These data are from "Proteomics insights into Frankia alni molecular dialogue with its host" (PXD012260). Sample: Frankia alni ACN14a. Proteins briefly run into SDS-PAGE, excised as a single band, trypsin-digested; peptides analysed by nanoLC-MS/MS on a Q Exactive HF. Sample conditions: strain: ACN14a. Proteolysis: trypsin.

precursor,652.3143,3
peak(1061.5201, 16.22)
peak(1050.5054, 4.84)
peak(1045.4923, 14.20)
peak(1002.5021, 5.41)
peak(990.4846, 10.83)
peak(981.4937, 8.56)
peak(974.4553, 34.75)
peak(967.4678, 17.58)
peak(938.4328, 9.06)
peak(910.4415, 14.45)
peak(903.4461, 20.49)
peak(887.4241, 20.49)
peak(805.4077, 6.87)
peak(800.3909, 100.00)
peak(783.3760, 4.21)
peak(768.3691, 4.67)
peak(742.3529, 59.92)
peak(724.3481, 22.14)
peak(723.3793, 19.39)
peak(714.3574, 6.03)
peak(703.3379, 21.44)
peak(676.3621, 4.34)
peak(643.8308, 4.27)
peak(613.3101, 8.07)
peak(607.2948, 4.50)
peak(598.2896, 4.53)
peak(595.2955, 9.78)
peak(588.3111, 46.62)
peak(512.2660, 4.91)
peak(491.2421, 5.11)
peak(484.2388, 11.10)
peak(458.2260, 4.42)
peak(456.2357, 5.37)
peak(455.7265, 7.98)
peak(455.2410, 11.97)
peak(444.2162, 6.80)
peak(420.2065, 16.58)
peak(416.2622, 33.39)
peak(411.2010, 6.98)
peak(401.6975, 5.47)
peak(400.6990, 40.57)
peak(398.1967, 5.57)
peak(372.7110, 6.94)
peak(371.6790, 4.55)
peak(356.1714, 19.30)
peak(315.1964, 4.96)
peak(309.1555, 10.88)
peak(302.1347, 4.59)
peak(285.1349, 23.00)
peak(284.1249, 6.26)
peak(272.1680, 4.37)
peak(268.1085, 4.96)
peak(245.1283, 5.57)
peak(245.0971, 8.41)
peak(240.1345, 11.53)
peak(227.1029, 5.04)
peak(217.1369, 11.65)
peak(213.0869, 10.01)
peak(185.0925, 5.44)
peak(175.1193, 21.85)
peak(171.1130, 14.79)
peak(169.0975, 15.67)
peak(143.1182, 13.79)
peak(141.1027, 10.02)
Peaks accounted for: [(175.1193, "y1"), (416.2622, "y4"), (588.3111, "y6"), (703.3379, "y7"), (800.3909, "y8"), (400.6990, "y8 2+"), (887.4241, "y9"), (444.2162, "y9 2+"), (974.4553, "y10"), (1045.4923, "y11"), (607.2948, "y13 2+"), (285.1349, "b2"), (356.1714, "b3"), (455.2410, "b4"), (512.2660, "b5"), (613.3101, "b6"), (742.3529, "b7"), (371.6790, "b7 2+"), (420.2065, "b8 2+"), (910.4415, "b9"), (455.7265, "b9 2+"), (491.2421, "b10 2+"), (598.2896, "y13-H2O 2+"), (595.2955, "b6-H2O"), (724.3481, "b7-H2O"), (411.2010, "b8-H2O 2+"), (1050.5054, "b11-H2O"), (714.3574, "a7"), (141.1027, "internal PA-CO"), (143.1182, "internal AV-CO"), (169.0975, "internal PA"), (171.1130, "internal AV"), (185.0925, "internal SP"), (213.0869, "internal PD"), (227.1029, "internal EP"), (240.1345, "internal PAA")]
Rank 1: FHAVGTEPAASSPDGDGALR
Confidence in the match: very high
Other contenders: none close
Modified residues: none; Chemical formula: C83H127N25O30; Bond coverage: 15 of 19; Protein's organism: Frankia alni; Observed mass: 1953.921 Da